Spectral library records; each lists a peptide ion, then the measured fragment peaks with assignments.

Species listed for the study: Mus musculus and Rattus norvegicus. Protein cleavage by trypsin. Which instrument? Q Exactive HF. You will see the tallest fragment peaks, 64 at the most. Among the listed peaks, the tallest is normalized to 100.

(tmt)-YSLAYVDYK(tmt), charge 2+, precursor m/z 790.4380
  136.075 = 13% "Imm-Y"
  173.127 = 4% "int SL-CO"
  173.149 = 3%
  175.156 = 3%
  176.159 = 5%
  186.152 = 5%
  188.159 = 14%
  201.122 = 3% "int SL"
  229.165 = 4%
  230.169 = 100% "cleaved tag"
  235.107 = 2% "int AY"
  317.200 = 5%
  365.236 = 15% "a1"
  376.273 = 17% "y1"
  388.238 = 3%
  393.231 = 32% "b1"
  452.270 = 5% "a2"
  462.253 = 3% "b2-H2O"
  480.263 = 23% "b2"
  503.264 = 23%
  504.331 = 11%
  539.336 = 37% "y2"
  543.847 = 3%
  565.352 = 9% "a3"
  593.346 = 17% "b3"
  604.312 = 3%
  654.363 = 10% "y3"
  664.383 = 17% "b4"
  674.439 = 10%
  734.419 = 9%
  753.430 = 4% "y4"
  772.944 = 4%
  781.437 = 9% "precursor-H2O++"
  781.941 = 13% "precursor-H2O++ 13C"
  827.448 = 10% "b5"
  987.531 = 11% "y6"
  1041.538 = 19% "b7"
  1078.641 = 11%
  1187.651 = 13% "y8"
  1422.771 = 17%
  1423.759 = 17%
  1425.764 = 11%
Match confidence: 0.99

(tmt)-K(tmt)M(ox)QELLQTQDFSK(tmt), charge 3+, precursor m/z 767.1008
  110.071 = 3%
  120.080 = 9% "Imm-F"
  147.112 = 5%
  175.118 = 5%
  186.152 = 5%
  188.158 = 6%
  230.091 = 6%
  230.169 = 100% "cleaved tag"
  248.180 = 16%
  273.211 = 5%
  280.218 = 5%
  303.218 = 5%
  313.241 = 6%
  372.758 = 6%
  376.273 = 27% "y1"
  385.766 = 6%
  399.763 = 8%
  450.287 = 27%
  463.304 = 19% "y2"
  464.285 = 9%
  496.284 = 7% "b4++"
  506.828 = 6%
  520.824 = 7%
  552.825 = 17% "b5++"
  574.300 = 8%
  587.422 = 8% "b1"
  609.368 = 9% "b6++"
  609.869 = 9% "b6++ 13C"
  610.371 = 20% "y3"
  641.396 = 16%
  673.394 = 18% "b7++"
  725.400 = 22% "y4"
  745.766 = 85% "precursor-CH4SO+++"
  761.089 = 6% "precursor-H2O+++"
  761.423 = 27% "precursor-NH3+++"
  853.461 = 7% "y5"
  854.454 = 6%
  954.502 = 22% "y6"
  1041.089 = 8%
  1072.079 = 19%
  1082.562 = 9% "y7"
Match confidence: 0.99

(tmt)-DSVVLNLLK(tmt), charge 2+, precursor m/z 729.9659
  110.071 = 6%
  120.080 = 22%
  122.009 = 5%
  136.075 = 15%
  141.101 = 11%
  147.112 = 10%
  158.091 = 5%
  159.091 = 9%
  173.148 = 4%
  175.118 = 12%
  176.159 = 5%
  186.152 = 9%
  188.159 = 15%
  219.024 = 9%
  226.080 = 5%
  228.132 = 10% "int LN"
  230.169 = 100% "cleaved tag"
  237.034 = 5%
  245.075 = 4%
  265.029 = 14%
  272.174 = 4%
  273.211 = 18%
  310.174 = 17%
  343.252 = 5%
  345.195 = 55% "b1"
  376.273 = 52% "y1"
  404.232 = 20% "a2"
  415.192 = 4%
  425.200 = 4%
  431.241 = 10%
  432.226 = 43% "b2"
  459.237 = 24%
  489.356 = 25% "y2"
  490.316 = 6%
  502.278 = 12%
  503.299 = 25% "a3"
  508.113 = 4%
  530.274 = 25%
  531.295 = 42% "b3"
  538.284 = 5%
  602.440 = 15% "y3"
  615.362 = 5%
  630.362 = 29% "b4"
  643.356 = 10%
  702.398 = 10%
  716.480 = 10% "y4"
  720.957 = 4% "precursor-H2O++"
  721.455 = 21% "precursor-NH3++"
  724.362 = 9%
  726.398 = 9%
  743.444 = 13% "b5"
  744.399 = 12%
  816.574 = 5%
  829.566 = 14% "y5"
  837.443 = 13%
  838.446 = 15%
  857.489 = 18% "b6"
  928.634 = 5% "y6"
  970.569 = 23% "b7"
  1083.655 = 12% "b8"
  1114.728 = 8% "y8"
  1300.799 = 14%
  1301.798 = 21%
  1303.802 = 20%
Match confidence: 0.99